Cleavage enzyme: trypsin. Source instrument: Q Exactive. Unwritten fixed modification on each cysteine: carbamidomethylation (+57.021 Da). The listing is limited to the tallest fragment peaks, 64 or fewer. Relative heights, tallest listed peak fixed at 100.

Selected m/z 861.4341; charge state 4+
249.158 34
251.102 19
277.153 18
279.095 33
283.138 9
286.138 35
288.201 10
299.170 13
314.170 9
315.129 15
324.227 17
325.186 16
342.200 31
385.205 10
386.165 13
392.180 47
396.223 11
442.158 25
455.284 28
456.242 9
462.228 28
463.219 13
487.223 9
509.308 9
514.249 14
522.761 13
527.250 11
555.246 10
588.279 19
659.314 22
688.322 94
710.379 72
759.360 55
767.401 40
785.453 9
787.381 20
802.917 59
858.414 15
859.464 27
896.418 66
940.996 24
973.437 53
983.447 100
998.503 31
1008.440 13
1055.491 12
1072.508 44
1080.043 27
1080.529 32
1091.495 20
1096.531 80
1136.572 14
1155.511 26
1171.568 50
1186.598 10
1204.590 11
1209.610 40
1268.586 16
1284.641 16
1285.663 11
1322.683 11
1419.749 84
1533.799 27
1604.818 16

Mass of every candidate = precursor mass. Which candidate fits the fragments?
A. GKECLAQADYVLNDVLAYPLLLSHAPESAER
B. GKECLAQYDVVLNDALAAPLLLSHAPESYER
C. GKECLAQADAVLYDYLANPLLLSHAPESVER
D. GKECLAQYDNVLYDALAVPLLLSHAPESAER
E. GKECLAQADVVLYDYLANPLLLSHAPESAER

Answer: E (GKECLAQADVVLYDYLANPLLLSHAPESAER). Tally of matched b and y ions: 16 for A, 3 for B, 7 for C, 13 for D and 28 for E.

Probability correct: 99%
Fragment annotation:
mz,ion
983.447,y(9)
688.322,y(6)
1419.749,y(13)
1096.531,y(10)
710.379,y(13)^2
896.418,y(8)
802.917,y(15)^2
759.360,y(7)
973.437,b(9)
1171.568,b(11)
392.180,internal-LYD
1072.508,b(10)
1209.610,y(11)
767.401,y(14)^2
286.138,internal-ADV
249.158,internal-LY-CO
279.095,internal-YD
998.503,y(18)^2
462.228,y(4)
1533.799,y(14)
859.464,y(16)^2
1080.043,y(19)^2
442.158,internal-YDY
940.996,y(17)^2
659.314,b(6)
787.381,b(7)
251.102,internal-YD-CO
588.279,b(5)
277.153,internal-LY
324.227,internal-PLL
1604.818,y(15)
325.186,internal-NPL
1284.641,b(12)
315.129,internal-QAD
858.414,b(8)
1136.572,y(20)^2
386.165,internal-AQAD
299.170,internal-LAN
463.219,internal-DYLA
1055.491,b(10)-NH3
396.223,internal-LANP
1322.683,y(12)
555.246,internal-LYDY
385.205,internal-ADVV
314.170,internal-DVV
487.223,b(9)^2
283.138,internal-ANP